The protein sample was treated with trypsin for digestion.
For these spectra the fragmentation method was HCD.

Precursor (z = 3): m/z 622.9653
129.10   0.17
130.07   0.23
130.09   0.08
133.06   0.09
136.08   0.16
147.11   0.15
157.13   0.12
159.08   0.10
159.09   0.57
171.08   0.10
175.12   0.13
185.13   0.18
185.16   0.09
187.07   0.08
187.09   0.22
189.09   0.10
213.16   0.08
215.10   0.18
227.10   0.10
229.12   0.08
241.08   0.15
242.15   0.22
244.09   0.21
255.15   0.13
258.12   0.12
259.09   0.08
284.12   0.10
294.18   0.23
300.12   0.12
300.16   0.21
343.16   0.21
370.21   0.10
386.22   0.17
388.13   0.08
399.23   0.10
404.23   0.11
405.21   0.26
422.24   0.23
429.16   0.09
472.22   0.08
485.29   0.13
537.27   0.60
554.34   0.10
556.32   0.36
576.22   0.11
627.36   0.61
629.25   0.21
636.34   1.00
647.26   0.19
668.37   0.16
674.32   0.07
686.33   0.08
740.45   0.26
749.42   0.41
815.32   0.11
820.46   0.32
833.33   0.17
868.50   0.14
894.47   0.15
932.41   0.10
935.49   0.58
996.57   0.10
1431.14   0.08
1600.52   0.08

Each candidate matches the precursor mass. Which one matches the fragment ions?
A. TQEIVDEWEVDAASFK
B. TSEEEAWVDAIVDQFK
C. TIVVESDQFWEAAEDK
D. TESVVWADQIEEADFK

B, i.e. TSEEEAWVDAIVDQFK.

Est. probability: 0.99
Ions assigned:
- 147.11: y_1
- 294.18: y_2
- 422.24: y_3
- 537.27: y_4
- 636.34: y_5
- 749.42: y_6
- 820.46: y_7
- 935.49: y_8
- 189.09: b_2
- 576.22: b_5
- 647.26: b_6
- 833.33: b_7
- 932.41: b_8
- 129.10: y_1-H2O
- 130.09: y_1-NH3
- 404.23: y_3-H2O
- 405.21: y_3-NH3
- 171.08: b_2-H2O
- 300.12: b_3-H2O
- 429.16: b_4-H2O
- 629.25: b_6-H2O
- 815.32: b_7-H2O
- 185.16: int IV-CO
- 187.07: int DA
- 213.16: int IV
- 215.10: int VD
- 241.08: int EE-H2O
- 244.09: int DQ
- 258.12: int AW
- 259.09: int EE
- 300.16: int DAI
- 343.16: int VDQ
- 399.23: int VDAI
- 159.09: immonium W
Probably mixed in: ALIQQNPEMLAAVLQQLAAVNPR, 4+, precursor 622.85. Ions: y_1 175.12, b_2 185.13, y_3 386.22, y_4 485.29, y_5 556.32, y_6 627.36, b_6 668.37, y_7 740.45, y_8 868.50, b_8 894.47